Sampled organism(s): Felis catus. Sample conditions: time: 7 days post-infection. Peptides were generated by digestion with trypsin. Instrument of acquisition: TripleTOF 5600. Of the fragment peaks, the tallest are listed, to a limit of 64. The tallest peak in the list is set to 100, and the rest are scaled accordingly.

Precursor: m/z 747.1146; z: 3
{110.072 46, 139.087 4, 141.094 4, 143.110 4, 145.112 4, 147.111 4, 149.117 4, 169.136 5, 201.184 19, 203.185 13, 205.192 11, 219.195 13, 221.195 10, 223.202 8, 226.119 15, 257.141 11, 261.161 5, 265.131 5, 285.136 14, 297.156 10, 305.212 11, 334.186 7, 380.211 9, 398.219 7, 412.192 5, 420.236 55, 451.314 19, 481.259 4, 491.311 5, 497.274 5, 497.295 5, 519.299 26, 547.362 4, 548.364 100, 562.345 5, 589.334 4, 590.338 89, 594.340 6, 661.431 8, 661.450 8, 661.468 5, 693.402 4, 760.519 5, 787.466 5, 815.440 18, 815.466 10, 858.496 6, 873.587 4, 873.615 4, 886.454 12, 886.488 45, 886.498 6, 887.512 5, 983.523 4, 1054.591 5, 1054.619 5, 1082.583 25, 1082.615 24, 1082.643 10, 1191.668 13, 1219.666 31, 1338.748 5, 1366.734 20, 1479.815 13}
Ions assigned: 451.314 y1 +K[iTRAQ8plex] | 548.364 y2 +P | 661.450 y3 +I | 760.519 y4 +V | 873.615 y5 +L | 420.236 b1 +[iTRAQ8plex]-D | 519.299 b2 +V | 590.338 b3 +A | 815.466 b5 +PQ | 886.498 b6 +A | 983.523 b7 +P | 1082.615 b8 +V | 1219.666 b9 +H | 1366.734 b10 +F | 1479.815 b11 +L | 491.311 a2 | 562.345 a3 | 858.496 a6 | 1054.619 a8 | 1191.668 a9 | 226.119 internal PQ | 297.156 internal APQ | 334.186 internal PVH | 594.340 internal PVHFL | 693.402 internal PVHFLV | 110.072 immonium H | 305.212 whole tag
First choice: [iTRAQ8plex]-DVAPQAPVHFLVIPK[iTRAQ8plex] 0.99
Backbone bonds with an ion: 13 of 14; From protein: HIT domain-containing protein (SPAG8, A0ABI7X542); Location: 112-126; Organism: Felis catus; Measured neutral mass: 2238.322 Da; Order not shown by the fragments: P4-Q5